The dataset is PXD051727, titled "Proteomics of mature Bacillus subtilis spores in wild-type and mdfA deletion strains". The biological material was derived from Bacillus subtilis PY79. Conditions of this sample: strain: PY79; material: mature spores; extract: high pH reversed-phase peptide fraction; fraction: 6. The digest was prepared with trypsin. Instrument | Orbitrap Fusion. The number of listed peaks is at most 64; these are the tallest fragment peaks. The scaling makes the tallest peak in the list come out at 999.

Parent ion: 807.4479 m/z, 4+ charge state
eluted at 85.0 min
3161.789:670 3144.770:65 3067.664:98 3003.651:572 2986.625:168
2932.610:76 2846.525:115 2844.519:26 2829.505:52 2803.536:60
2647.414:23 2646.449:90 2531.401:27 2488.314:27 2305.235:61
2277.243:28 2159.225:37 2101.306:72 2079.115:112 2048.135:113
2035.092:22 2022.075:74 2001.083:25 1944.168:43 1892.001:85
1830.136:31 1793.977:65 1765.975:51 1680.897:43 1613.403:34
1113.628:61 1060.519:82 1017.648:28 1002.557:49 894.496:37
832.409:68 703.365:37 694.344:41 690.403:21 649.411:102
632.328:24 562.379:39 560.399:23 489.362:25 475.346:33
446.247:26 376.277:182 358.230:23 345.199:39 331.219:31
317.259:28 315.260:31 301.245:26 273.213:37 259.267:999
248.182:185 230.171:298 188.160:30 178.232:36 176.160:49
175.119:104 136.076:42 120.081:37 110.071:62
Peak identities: 230.17: whole tag | 345.20: b1+ | 376.28: y1+ | 446.25: b2+ | 632.33: b3+ | 703.37: b4+ | 832.41: b5+ | 1060.52: b7+
Suggested sequence: [TMT6plex]-DTWAEIDLSAIK[TMT6plex]EN[Deamidated]VSN[Deamidated]M[Oxidation]K[TMT6plex]K[TMT6plex]
Conf.: low, 45%
Lower-ranked matches: [TMT6plex]-DTWAEIDLSAIK[TMT6plex]EN[Deamidated]VSNM[Oxidation]K[TMT6plex]K[TMT6plex] via the M+1 peak (very low, 20%); [TMT6plex]-DTWAEIDLSAIK[TMT6plex]ENVSN[Deamidated]M[Oxidation]K[TMT6plex]K[TMT6plex] via the M+1 peak (very low, 15%)